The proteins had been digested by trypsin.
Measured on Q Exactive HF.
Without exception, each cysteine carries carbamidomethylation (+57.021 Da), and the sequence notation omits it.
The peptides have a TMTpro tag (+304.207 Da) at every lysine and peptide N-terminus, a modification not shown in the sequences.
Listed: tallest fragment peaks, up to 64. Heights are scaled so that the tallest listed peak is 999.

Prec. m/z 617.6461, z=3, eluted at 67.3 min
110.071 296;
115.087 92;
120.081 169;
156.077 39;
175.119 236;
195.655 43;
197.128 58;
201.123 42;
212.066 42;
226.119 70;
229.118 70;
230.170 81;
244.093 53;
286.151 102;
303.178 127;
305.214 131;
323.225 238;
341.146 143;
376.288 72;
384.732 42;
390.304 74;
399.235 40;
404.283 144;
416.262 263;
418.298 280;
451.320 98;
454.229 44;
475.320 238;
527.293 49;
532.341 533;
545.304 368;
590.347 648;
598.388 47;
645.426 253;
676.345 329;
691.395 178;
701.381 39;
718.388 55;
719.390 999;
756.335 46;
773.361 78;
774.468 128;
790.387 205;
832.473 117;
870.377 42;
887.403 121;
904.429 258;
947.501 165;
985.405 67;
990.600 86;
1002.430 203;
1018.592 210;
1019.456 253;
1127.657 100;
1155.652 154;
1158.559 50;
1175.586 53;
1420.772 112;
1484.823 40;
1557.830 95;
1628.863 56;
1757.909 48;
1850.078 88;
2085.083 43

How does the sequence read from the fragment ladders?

Neutral mass 1849.916 Da (precursor m/z 617.6461, 3+).

Series: y; read from: C-terminus; start: water plus a proton (19.018):
y1 175.119: +156.101 = R
y2 303.178: +128.059 = Q
y3 416.262: +113.084 = L/I
y4 545.304: +129.042 = E
y5 676.345: +131.041 = M
y6 790.387: +114.042 = N
y7 904.429: +114.042 = N
y8 1019.456: +115.027 = D
Gap between the last y ion and the whole peptide (MH+): 831.47 = residues left unassigned

From a start of one proton (1.007), the b ions read from the N-terminal end:
b1 418.298: +417.291 = L/I with the terminal +304.21
b2 475.320: +57.022 = G
b3 590.347: +115.027 = D
b4 719.390: +129.043 = E
b5 832.473: +113.083 = L/I
b6 947.501: +115.028 = D
b8 1175.586: +228.085 = possibly M + P, or N + N (order not shown)

Calculated mass 1849.916 Da; matched peptide IGDELDNNMELQR. These steps cannot tell L from I.

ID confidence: confident, 99%
Ion assignments: 175.119 [y1]; 201.123 [int. LD-CO]; 229.118 [int. LD]; 286.151 [y2-NH3]; 303.178 [y2]; 305.214 [intact tag]; 390.304 [a1]; 399.235 [y3-NH3]; 416.262 [y3]; 418.298 [b1]; 475.320 [b2]; 527.293 [y4-H2O]; 545.304 [y4]; 590.347 [b3]; 676.345 [y5]; 691.395 [a4]; 701.381 [b4-H2O]; 719.390 [b4]; 773.361 [y6-NH3]; 790.387 [y6]; 832.473 [b5]; 887.403 [y7-NH3]; 904.429 [y7]; 947.501 [b6]; 1002.430 [y8-NH3]; 1019.456 [y8]; 1158.559 [b8-NH3]; 1175.586 [b8]